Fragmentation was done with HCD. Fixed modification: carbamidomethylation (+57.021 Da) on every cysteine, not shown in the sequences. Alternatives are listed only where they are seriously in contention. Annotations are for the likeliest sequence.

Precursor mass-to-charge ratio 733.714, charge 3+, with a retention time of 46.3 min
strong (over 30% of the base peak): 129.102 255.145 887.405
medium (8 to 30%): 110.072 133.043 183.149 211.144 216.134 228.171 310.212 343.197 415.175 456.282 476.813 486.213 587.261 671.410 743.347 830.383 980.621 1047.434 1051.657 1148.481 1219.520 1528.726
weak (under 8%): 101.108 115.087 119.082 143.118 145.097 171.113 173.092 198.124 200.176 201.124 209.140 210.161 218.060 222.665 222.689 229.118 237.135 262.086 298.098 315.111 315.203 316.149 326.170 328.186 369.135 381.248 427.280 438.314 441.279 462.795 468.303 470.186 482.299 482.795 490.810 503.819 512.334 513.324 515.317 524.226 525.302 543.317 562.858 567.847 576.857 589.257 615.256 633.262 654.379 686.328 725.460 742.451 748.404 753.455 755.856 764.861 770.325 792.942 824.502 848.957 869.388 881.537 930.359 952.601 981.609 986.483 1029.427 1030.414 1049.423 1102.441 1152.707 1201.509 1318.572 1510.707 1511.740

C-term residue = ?
Valine [V].

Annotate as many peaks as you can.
{"255.145": "y2 +HV", "415.175": "y3 +C", "486.213": "y4 +A", "587.261": "y5 +T", "686.328": "y6 +V", "743.347": "y7 +G", "830.383": "y8 +S", "887.405": "y9 +G", "1047.434": "y10 +C", "524.226": "y10²⁺", "1148.481": "y11 +T", "1219.520": "y12 +A", "1318.572": "y13 +V", "1528.726": "y15 +PL", "764.861": "y15²⁺", "986.483": "y19²⁺", "228.171": "b2 +KV", "343.197": "b3 +D", "456.282": "b4 +L", "543.317": "b5 +S", "671.410": "b6 +K", "881.537": "b8 +PL", "441.279": "b8²⁺", "980.621": "b9 +V", "490.810": "b9²⁺", "1051.657": "b10 +A", "1152.707": "b11 +T", "576.857": "b11²⁺", "237.135": "y2-H2O", "869.388": "y9-H2O", "1029.427": "y10-H2O", "1201.509": "y12-H2O", "1510.707": "y15-H2O", "755.856": "y15-H2O²⁺", "210.161": "b2-H2O", "211.144": "b2-NH3", "326.170": "b3-NH3", "525.302": "b5-H2O", "654.379": "b6-NH3", "482.299": "b9-NH3²⁺", "567.847": "b11-H2O²⁺", "748.404": "b15-H2O²⁺", "848.957": "b17-NH3²⁺", "101.108": "a1", "200.176": "a2", "315.203": "a3", "515.317": "a5", "143.118": "int(VA-CO)", "145.097": "int(AT-CO)", "171.113": "int(VA)", "173.092": "int(AT)", "198.124": "int(SK-H2O)", "201.124": "int(LS)", "216.134": "int(SK)", "218.060": "int(CG)", "229.118": "int(DL)", "262.086": "int(TC)", "298.098": "int(CH)", "310.212": "int(PLV)", "316.149": "int(DLS)", "328.186": "int(VDL)", "369.135": "int(ACH)", "381.248": "int(PLVA)", "470.186": "int(TACH)", "110.072": "Imm-H", "133.043": "Imm-C(cam)"}

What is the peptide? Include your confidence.
1) KVDLSKPLVATCGSGVTACHV, probability 0.99

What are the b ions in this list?
b2, b3, b4, b5, b6, b8, b9, b10 and b11.

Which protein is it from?
3-mercaptopyruvate sulfurtransferase (MPST, P25325), residues 237 to 257.

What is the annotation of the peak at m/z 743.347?
m/z 743.347: y7, the last 7 residues (GVTACHV), charge 1+.

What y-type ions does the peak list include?
y2, y3, y4, y5, y6, y7, y8, y9, y10, y11, y12, y13, y15 and y19.